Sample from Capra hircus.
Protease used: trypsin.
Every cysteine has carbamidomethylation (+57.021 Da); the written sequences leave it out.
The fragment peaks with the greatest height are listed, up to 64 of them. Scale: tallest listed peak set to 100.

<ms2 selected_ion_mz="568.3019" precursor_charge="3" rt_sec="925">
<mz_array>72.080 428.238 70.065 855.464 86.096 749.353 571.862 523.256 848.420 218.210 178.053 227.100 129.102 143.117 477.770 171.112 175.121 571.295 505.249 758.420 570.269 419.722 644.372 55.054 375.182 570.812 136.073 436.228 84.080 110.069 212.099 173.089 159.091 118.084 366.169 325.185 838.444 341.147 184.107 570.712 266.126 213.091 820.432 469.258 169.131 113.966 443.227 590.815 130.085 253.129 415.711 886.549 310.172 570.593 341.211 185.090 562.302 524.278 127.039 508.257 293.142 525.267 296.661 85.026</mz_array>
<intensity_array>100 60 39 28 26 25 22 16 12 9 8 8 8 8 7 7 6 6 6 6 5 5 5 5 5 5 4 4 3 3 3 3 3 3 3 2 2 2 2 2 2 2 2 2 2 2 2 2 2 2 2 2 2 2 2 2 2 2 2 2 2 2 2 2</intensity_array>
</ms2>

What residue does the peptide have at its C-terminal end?
Arginine, written R.

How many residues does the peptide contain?
Its length is 15 residues.

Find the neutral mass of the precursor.
(m/z − 1.00728) × 3 = 1701.884 Da.

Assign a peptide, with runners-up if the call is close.
HQGLSPEVPNENLLR 99%

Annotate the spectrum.
70.065 is Imm-P | 72.080 is Imm-V | 86.096 is Imm-L/I | 110.069 is Imm-H | 143.117 is internal GL-28 | 171.112 is internal GL | 175.121 is y1 | 185.090 is internal SP | 227.100 is internal PE | 253.129 is b5-18(2+) | 266.126 is b2 | 341.147 is internal PNE | 375.182 is b7(2+) | 415.711 is b8-18(2+) | 419.722 is y7-17(2+) | 428.238 is y7(2+) | 436.228 is b4 | 469.258 is y8-17(2+) | 477.770 is y8(2+) | 505.249 is b5-18 | 523.256 is b5 | 562.302 is p-18(3+) | 590.815 is y10(2+) | 644.372 is y5 | 749.353 is b7 | 758.420 is y6 | 820.432 is a8 | 838.444 is y7-17 | 848.420 is b8 | 855.464 is y7

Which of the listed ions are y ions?
y1, y5, y6, y7, y8 and y10.

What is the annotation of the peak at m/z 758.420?
m/z 758.420 is assigned as y6, that is, the last 6 residues (NENLLR), charge 1+.